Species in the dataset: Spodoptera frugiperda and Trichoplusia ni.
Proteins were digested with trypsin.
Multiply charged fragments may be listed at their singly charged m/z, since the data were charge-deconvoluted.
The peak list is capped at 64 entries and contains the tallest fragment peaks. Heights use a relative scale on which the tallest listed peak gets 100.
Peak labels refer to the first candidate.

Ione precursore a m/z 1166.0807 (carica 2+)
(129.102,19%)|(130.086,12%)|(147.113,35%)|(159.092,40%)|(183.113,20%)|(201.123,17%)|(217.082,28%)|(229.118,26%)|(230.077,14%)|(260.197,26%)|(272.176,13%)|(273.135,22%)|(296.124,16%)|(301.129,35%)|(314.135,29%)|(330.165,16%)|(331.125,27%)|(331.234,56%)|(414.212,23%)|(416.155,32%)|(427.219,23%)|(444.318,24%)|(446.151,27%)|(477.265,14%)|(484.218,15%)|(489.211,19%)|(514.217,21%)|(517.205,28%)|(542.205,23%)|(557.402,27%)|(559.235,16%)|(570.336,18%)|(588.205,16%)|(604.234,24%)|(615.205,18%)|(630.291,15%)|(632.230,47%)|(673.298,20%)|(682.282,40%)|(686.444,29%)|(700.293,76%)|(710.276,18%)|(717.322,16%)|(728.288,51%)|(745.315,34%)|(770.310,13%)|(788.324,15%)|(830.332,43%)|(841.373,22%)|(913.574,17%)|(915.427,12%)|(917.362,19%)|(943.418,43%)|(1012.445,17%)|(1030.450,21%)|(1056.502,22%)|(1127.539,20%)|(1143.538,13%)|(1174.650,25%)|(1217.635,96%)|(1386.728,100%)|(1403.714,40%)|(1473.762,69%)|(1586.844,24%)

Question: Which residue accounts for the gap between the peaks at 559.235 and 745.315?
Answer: The gap equals 186.080 and corresponds to tryptophan (W), which has a residue mass of 186.079.

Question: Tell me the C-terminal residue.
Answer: K (lysine).

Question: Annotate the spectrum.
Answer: y1 +K at 147.113, y2 +L at 260.197, y3 +A at 331.234, y4 +I at 444.318, y5 +L at 557.402, y6 +E at 686.444, y9 +GGI at 913.574, y11 +TC[Carbamidomethyl] at 1174.650, y13 +PD at 1386.728, y14 +S at 1473.762, y15 +L at 1586.844, b2 +ID at 229.118, b3 +T at 330.165, b5 +DN at 559.235, b6 +W at 745.315, y1-18 at 129.102, y1-17 at 130.086, b5-17 at 542.205, b6-17 at 728.288, b7-17 at 841.373, a2 at 201.123, a6 at 717.322, internal-PDT-18 at 296.124, internal-PDT at 314.135, internal-TDN at 331.125, internal-NWL at 414.212, internal-DNW at 416.155, internal-DTDN at 446.151, internal-TDNW at 517.205, internal-PDTC[Carbamidomethyl]GG at 588.205, immonium W at 159.092

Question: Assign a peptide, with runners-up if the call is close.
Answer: IDTDNWLSPDTC[Carbamidomethyl]GGIELIALK [0.99]

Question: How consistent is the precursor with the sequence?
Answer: By calculation the m/z is 1166.0805, which means an error of +0.2 ppm.

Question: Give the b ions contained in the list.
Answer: b2, b3, b5 and b6.

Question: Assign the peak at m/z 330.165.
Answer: Assignment for m/z 330.165: b3, i.e. the first 3 residues (IDT), charge 1+.

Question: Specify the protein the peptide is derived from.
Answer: V-type proton ATPase subunit E (LOC118278043, A0A9R0DH15, Spodoptera frugiperda), residues 167 to 187.